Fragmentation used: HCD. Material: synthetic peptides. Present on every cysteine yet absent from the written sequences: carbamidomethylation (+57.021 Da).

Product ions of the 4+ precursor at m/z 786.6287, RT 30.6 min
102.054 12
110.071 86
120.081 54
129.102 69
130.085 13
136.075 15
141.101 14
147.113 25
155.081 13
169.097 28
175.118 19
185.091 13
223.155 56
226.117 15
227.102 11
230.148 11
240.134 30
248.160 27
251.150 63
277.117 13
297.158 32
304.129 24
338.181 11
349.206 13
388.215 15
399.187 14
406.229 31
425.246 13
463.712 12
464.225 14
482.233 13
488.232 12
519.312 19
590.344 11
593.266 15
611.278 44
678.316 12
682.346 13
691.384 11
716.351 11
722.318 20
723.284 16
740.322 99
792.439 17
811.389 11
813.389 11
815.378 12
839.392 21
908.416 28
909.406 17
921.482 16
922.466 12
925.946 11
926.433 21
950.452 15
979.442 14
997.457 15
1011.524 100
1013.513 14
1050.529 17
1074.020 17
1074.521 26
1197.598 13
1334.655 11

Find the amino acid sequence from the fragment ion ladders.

Precursor: m/z 786.6287; charge: 4+; neutral mass: 3142.486 Da.

Here is the y series, read from the C-terminus and starting from water plus a proton (19.018):
y1 147.113: +128.095 = K
y2 248.160: +101.047 = T
y3 349.206: +101.046 = T
y4 406.229: +57.023 = G
y5 519.312: +113.083 = L/I
y6 590.344: +71.032 = A
y8 792.439: +202.095 = possibly A + M, or T + T (order not shown)
y9 921.482: +129.043 = E
y10 1050.529: +129.047 = E
y11 1197.598: +147.069 = F
y12 1334.655: +137.057 = H
Step from the last y ion to MH+: 1808.84 = a gap, left open

The b ladder begins at 1.007 (a proton) and is read from the N-terminus:
b2 251.150: +250.143 = possibly H + L/I (order not shown)
b3 338.181: +87.031 = S
b5 482.233: +144.052 = possibly G + S (order not shown)
b6 611.278: +129.045 = E
b7 740.322: +129.044 = E
b8 839.392: +99.070 = V
b9 926.433: +87.041 = S
b10 997.457: +71.024 = A

From b 997.457, y 1334.655 and the neutral mass: 812.39 = a gap, left open

The steps fix <gap 250.143>S<gap 144.052>EEVSA<gap 812.39>HFEE<gap 202.095>ALGTTK, where a mass stands for residues that they leave open. L is written for L/I.

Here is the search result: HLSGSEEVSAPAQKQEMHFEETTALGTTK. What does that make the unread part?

250.143 = HL (calculated 250.143)
144.052 = GS (calculated 144.053)
812.39 = PAQKQEM (calculated 812.385)
202.095 = TT (calculated 202.095)
The peptide's calculated mass is 3142.488 Da.

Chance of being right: 0.99
What each peak is:
740.32  b7
110.07  H immonium
129.10  y1-H2O
251.15  b2
223.16  a2
120.08  F immonium
611.28  b6
406.23  y4
240.13  int(APA)
169.10  int(AP)
908.42  b9-H2O
248.16  y2
1074.52  y19++ isotope
147.11  y1
839.39  b8
926.43  b9
722.32  b7-H2O
519.31  y5
1074.02  y19++
1050.53  y10
792.44  y8
921.48  y9
997.46  b10
388.22  y4-H2O
593.27  b6-H2O
141.10  int(AP-CO)
464.23  b5-H2O
979.44  b10-H2O
682.35  int(PAQKQE)
1197.60  y11
130.09  y1-NH3
277.12  int(FE)
349.21  y3
425.25  int(PAQK)
482.23  b5
102.05  E immonium
463.71  b9++
716.35  y19+++
925.95  y16++
338.18  b3
811.39  a8
590.34  y6
230.15  y2-H2O
1334.66  y12